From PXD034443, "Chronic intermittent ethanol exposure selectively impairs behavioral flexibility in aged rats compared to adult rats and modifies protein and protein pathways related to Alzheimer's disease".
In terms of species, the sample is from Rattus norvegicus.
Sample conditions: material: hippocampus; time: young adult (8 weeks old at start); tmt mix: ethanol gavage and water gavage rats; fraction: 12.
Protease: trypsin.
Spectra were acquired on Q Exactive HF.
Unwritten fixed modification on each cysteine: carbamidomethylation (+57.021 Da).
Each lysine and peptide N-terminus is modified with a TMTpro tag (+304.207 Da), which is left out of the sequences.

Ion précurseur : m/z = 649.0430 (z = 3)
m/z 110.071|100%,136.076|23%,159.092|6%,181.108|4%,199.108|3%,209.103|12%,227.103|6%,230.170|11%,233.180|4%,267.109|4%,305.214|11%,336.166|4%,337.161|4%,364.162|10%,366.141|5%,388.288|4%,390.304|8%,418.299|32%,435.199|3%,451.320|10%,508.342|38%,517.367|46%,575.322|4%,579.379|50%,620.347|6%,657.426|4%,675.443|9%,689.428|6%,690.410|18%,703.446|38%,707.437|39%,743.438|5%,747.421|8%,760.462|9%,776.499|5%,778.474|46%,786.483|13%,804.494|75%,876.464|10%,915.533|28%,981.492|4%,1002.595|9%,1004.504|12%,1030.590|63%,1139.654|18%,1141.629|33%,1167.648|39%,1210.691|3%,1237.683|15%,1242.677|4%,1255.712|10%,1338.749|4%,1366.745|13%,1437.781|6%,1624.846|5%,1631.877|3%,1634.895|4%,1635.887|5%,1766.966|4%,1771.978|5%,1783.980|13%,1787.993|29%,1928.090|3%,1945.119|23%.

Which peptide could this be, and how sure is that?
LVWTPEHAQAGK (0.99)

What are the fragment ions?
110.071 [H immonium]; 804.494 [b4]; 1030.590 [b6]; 579.379 [y3]; 517.367 [b2]; 778.474 [y5]; 1167.648 [b7]; 707.437 [y4]; 508.342 [y2]; 703.446 [b3]; 1141.629 [y8]; 418.299 [b1]; 915.533 [y6]; 1945.119 [prec]; 690.410 [y4-NH3]; 1139.654 [a7]; 786.483 [b4-H2O]; 1366.745 [b9]; 209.103 [internal HA]; 305.214 [whole tag]; 364.162 [internal PEH]; 451.320 [y1]; 1002.595 [a6]; 390.304 [a1]; 227.103 [internal PE]; 159.092 [W immonium]; 1437.781 [b10]; 689.428 [y4-H2O]; 776.499 [a4]; 337.161 [internal HAQ]; 267.109 [internal EH]; 181.108 [internal HA-CO]; 1242.677 [y9]; 1338.749 [a9]; 575.322 [b7-H2O^2+]; 435.199 [internal PEHA]; 199.108 [internal TP]

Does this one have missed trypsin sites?
Missed cleavages: none.

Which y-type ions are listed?
y1, y2, y3, y4, y5, y6, y8 and y9.

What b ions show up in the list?
b1, b2, b3, b4, b6, b7, b9 and b10.

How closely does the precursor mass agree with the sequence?
The calculated value is m/z 649.0432, and the resulting error is -0.3 ppm.